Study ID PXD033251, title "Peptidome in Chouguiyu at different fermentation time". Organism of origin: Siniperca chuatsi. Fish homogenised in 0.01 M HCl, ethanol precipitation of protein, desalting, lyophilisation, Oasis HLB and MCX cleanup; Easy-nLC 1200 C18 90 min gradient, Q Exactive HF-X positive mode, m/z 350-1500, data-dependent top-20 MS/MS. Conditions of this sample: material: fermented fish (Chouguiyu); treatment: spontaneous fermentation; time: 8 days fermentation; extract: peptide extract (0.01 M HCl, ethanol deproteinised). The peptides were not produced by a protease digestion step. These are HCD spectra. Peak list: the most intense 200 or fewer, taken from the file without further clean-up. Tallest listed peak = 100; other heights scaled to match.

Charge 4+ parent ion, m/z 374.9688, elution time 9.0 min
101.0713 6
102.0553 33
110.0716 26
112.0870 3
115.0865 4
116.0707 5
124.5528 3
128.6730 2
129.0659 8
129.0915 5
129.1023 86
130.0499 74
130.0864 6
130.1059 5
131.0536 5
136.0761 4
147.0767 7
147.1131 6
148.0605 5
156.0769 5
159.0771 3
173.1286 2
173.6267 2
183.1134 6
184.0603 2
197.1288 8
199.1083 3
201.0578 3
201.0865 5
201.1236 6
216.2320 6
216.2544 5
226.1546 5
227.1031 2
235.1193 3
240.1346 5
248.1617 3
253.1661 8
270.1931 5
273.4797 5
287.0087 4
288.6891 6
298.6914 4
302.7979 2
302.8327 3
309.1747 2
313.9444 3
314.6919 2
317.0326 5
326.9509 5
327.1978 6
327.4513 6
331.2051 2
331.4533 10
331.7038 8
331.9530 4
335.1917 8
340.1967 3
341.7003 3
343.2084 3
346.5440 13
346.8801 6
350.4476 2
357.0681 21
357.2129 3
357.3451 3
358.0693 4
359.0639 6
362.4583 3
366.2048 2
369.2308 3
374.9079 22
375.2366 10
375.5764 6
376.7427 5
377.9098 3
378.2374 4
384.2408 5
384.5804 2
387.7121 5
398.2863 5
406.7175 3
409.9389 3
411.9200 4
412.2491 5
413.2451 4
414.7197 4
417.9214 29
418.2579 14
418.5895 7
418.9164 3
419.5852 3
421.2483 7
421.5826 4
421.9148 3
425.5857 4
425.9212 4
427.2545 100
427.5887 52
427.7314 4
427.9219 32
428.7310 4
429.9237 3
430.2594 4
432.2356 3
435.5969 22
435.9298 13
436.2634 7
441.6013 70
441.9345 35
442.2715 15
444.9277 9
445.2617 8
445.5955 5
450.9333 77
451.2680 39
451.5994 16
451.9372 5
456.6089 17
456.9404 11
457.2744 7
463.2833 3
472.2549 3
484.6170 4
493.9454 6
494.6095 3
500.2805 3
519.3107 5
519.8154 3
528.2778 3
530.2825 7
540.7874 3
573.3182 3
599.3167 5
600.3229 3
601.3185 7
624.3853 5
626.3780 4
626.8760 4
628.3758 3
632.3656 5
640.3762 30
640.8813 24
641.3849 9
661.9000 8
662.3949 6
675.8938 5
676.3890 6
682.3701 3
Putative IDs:
  LRKPEKERIEAQ: 98%
Calculated monoisotopic mass: 1495.8471 Da; Precursor error: -0.7 ppm; Share of listed intensity explained: 42%; Cleavages seen: 8 of 11; Neutral mass: 1495.846 Da
Fragment matches:
101.0713	immonium Q
102.0553	immonium E
112.0870	immonium R-NH3
129.0659	y1-H2O
130.0499	y1-NH3
131.0536	y1-NH3 isotope
147.0767	y1
201.0865	y2-NH3
253.1661	b2-NH3
270.1931	b2
346.5440	b8^3
346.8801	b8^3 isotope
376.7427	b6^2
384.2408	b9^3
398.2863	b3
427.2545	b10^3
427.5887	b10^3 isotope
427.9219	b10^3 2nd isotope
450.9333	b11^3
451.2680	b11^3 isotope
451.5994	b11^3 2nd isotope
451.9372	b11^3 3rd isotope
519.3107	b8^2
519.8154	b8^2 isotope
528.2778	ERIE internal
599.3167	y5-NH3
600.3229	y5-NH3 isotope
624.3853	b5
640.3762	b10^2
640.8813	b10^2 isotope
641.3849	b10^2 2nd isotope
675.8938	b11^2